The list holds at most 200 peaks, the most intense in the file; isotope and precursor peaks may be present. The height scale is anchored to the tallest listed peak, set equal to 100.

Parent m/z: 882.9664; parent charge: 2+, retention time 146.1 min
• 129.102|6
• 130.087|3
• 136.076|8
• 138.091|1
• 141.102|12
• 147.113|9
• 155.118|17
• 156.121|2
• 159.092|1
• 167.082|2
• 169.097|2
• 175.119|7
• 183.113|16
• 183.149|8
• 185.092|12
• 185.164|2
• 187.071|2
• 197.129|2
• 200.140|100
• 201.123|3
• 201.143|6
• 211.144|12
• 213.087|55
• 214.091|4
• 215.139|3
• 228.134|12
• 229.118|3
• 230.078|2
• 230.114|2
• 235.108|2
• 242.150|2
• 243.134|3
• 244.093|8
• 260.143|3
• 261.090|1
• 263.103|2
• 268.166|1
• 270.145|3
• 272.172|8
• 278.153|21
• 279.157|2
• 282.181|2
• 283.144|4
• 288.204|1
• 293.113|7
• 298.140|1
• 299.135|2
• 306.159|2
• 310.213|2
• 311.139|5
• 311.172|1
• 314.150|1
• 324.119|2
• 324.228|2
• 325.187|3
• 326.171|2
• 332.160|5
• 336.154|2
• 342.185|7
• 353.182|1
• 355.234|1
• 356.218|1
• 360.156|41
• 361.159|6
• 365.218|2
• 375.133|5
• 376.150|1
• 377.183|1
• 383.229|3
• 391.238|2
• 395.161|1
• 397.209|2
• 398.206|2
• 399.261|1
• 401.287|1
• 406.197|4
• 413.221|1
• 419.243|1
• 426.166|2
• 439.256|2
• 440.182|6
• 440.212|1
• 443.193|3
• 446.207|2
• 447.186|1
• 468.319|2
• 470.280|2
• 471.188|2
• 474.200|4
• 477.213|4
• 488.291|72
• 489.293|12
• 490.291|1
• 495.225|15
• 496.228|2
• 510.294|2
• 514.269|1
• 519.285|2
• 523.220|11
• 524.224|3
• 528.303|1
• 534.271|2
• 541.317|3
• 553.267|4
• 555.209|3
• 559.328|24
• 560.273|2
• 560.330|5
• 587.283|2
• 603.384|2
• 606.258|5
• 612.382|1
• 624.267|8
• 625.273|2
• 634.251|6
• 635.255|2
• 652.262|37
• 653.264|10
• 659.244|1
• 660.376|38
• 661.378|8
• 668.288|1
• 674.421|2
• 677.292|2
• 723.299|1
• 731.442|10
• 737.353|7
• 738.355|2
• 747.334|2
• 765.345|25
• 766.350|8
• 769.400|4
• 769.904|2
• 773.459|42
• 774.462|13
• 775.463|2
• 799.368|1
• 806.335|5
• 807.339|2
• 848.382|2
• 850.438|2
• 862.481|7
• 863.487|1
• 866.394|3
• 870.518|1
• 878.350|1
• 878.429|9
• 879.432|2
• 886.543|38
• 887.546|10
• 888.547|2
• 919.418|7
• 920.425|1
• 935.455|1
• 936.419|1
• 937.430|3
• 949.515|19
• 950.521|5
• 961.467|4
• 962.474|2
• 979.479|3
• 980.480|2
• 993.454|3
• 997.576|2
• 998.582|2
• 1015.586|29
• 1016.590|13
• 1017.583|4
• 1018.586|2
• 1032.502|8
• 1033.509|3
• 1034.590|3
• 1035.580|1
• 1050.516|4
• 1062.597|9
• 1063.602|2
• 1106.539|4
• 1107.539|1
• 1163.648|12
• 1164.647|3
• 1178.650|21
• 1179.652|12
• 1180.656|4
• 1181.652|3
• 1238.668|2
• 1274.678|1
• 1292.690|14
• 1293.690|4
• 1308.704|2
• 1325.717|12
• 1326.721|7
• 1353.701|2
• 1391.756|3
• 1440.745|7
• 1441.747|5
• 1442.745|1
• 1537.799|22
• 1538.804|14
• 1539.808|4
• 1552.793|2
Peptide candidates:
* NIPDFYEIITAPIMK [confident, 99%]
PTMs: none; Molecular formula: C83H129N17O23S; Theoretical neutral mass: 1763.9168 Da; Explained intensity: 70%; Cleavages seen: 13 of 14; Source protein: Pyridine nucleotide-disulfide oxidoreductase domain-containing protein 2 (pyroxd2, A0A8C4GTB2); Measured neutral mass: 1763.918 Da; Order taken from the database: N1-I2
Explained peaks: 129.10 -> y1-18 | 130.09 -> y1-17 | 136.08 -> Y immonium | 141.10 -> AP-28 internal | 147.11 -> y1 | 169.10 -> AP internal | 183.15 -> IP-28 internal | 185.09 -> PD-28 internal | 197.13 -> IT-18 internal | 200.14 -> a2 | 201.14 -> a2 13C | 211.14 -> IP internal | 213.09 -> PD internal | 214.09 -> PD internal 13C | 215.14 -> IT internal | 228.13 -> b2 | 235.11 -> DF-28 internal | 243.13 -> EI internal | 260.14 -> y2-18 | 263.10 -> DF internal | 270.15 -> TAP internal | 278.15 -> y2 | 279.16 -> y2 13C | 282.18 -> API internal | 283.14 -> FY-28 internal | 293.11 -> YE internal | 311.14 -> FY internal | 325.19 -> b3 | 326.17 -> IPD internal | 342.19 -> PIM internal | 356.22 -> EII internal | 360.16 -> PDF internal | 361.16 -> PDF internal 13C | 383.23 -> ITAP internal | 391.24 -> y3 | 399.26 -> IITA internal | 406.20 -> YEI internal | 413.22 -> APIM internal | 426.17 -> DFY internal | 440.18 -> FYE internal | 440.21 -> b4 | 470.28 -> y4-18 | 488.29 -> y4 | 489.29 -> y4 13C | 519.29 -> YEII internal | 523.22 -> PDFY internal | 524.22 -> PDFY internal 13C | 553.27 -> FYEI internal | 555.21 -> DFYE internal | 559.33 -> y5 | 560.33 -> y5 13C | 587.28 -> b5 | 652.26 -> PDFYE internal | 653.26 -> PDFYE internal 13C | 660.38 -> y6 | 661.38 -> y6 13C | 765.35 -> PDFYEI internal | 766.35 -> PDFYEI internal 13C | 769.40 -> y13^2 | 769.90 -> y13^2 13C | 773.46 -> y7 | 774.46 -> y7 13C | 775.46 -> y7 13C2 | 886.54 -> y8 | 887.55 -> y8 13C | 888.55 -> y8 13C2 | 997.58 -> y9-18 | 998.58 -> y9-18 13C | 1015.59 -> y9 | 1016.59 -> y9 13C | 1178.65 -> y10 | 1179.65 -> y10 13C | 1180.66 -> y10 13C2 | 1181.65 -> y10 13C3 | 1325.72 -> y11 | 1326.72 -> y11 13C | 1440.75 -> y12 | 1441.75 -> y12 13C | 1442.75 -> y12 13C2 | 1537.80 -> y13 | 1538.80 -> y13 13C | 1539.81 -> y13 13C2

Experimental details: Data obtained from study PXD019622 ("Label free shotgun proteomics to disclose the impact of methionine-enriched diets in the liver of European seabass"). In terms of species, the sample is from Dicentrarchus labrax. Proteolysis was carried out with trypsin. The measurements were made on Q Exactive.